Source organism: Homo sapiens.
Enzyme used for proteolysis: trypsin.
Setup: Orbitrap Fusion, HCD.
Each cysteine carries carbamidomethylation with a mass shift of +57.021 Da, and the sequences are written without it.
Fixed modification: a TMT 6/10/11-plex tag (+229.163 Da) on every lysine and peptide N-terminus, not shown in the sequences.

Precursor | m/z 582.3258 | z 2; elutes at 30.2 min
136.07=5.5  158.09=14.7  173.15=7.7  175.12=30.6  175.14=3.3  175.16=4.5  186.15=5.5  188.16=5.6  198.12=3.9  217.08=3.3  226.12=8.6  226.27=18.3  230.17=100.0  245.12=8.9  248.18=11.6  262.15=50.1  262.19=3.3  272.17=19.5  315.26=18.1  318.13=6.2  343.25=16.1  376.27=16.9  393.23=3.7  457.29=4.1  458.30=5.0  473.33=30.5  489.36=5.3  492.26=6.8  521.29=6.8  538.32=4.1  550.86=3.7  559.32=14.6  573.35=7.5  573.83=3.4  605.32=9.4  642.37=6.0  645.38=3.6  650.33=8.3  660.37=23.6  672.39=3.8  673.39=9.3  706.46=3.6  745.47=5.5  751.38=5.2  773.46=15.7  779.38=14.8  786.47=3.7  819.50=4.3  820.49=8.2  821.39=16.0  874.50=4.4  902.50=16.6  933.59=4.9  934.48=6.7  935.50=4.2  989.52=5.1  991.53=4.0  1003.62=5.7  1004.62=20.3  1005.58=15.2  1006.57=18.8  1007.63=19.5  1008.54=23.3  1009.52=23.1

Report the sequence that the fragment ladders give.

From precursor m/z 582.3258 and charge 2+, the neutral mass comes to 1162.637 Da.

y ladder (C-terminus first), start = water + proton (19.018):
y1 175.12: +156.10 = R
y2 262.15: +87.03 = S
y 605.32: +343.17 = a gap that this step does not resolve
y 821.39: +216.07 = a gap that fits D + T, or E + S (order open)
From the last y ion to the whole peptide (MH+): 342.25 = L/I with the terminal +229.16

b series, read from the N-terminus, beginning at a proton (1.007):
b1 343.25: +342.24 = L/I with the terminal +229.16
b3 559.32: +216.07 = a gap that fits D + T, or E + S (order open)
b4 660.37: +101.05 = T
b5 773.46: +113.09 = L/I
b6 902.50: +129.04 = E
b7 989.52: +87.02 = S
How far from the last b ion to MH+ minus water? 156.11 = R

Combined: L<gap 216.07>TLESR. These steps give only the mass of each gap. Mass does not tell L from I, so L stands for either.

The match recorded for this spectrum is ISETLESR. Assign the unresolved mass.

The gap of 216.07 is SE, calculated 216.075.
Its calculated mass is 1162.640 Da, and the precursor gives 1162.637.

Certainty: 0.99
Explained peaks: 158.09 y1-NH3 | 175.12 y1 | 230.17 whole tag | 245.12 y2-NH3 | 262.15 y2 | 315.26 a1 | 343.25 b1 | 559.32 b3 | 605.32 y5 | 642.37 b4-H2O | 660.37 b4 | 773.46 b5 | 821.39 y7 | 874.50 a6 | 902.50 b6 | 989.52 b7